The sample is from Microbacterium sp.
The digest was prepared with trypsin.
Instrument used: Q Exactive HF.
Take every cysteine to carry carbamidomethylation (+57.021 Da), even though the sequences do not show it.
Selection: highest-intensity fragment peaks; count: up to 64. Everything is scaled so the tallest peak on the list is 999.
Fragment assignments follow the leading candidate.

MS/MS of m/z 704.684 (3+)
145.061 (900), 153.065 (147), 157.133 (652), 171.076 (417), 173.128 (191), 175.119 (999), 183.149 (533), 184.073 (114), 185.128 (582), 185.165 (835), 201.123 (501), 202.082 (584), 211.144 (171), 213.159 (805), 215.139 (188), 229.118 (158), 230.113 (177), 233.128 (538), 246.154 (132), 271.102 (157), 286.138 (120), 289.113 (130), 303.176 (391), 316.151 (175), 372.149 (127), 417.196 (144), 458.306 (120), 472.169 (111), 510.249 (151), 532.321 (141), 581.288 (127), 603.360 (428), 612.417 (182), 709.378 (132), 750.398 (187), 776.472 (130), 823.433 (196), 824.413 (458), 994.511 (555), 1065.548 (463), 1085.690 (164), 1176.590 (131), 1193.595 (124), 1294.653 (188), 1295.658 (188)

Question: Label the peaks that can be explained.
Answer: b2 at 145.061, y1 at 175.119, b3-H2O at 184.073, b3 at 202.082, b4-H2O at 271.102, internal GID at 286.138, b4 at 289.113, internal SID at 316.151, b5-H2O at 372.149, internal TSID at 417.196, y4 at 510.249, y5 at 581.288, y6 at 709.378, y7 at 824.413, y9 at 994.511, y10 at 1065.548, y11-NH3 at 1176.590, y11 at 1193.595, y12 at 1294.653, y12 iso1 at 1295.658

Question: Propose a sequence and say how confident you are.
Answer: SGGSTSIDITQAGIDKAFGMR
Match confidence: 99%

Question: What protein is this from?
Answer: HAD-IIB family hydrolase (NMQ05_13930, A0ACD4B4F2, Microbacterium maritypicum), residues 175 to 195 (shared; other genes: 1).

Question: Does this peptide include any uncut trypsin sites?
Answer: The peptide has 1, after K16.

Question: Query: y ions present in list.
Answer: y1, y4, y5, y6, y7, y9, y10, y11 and y12.

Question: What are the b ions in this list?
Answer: b2, b3 and b4.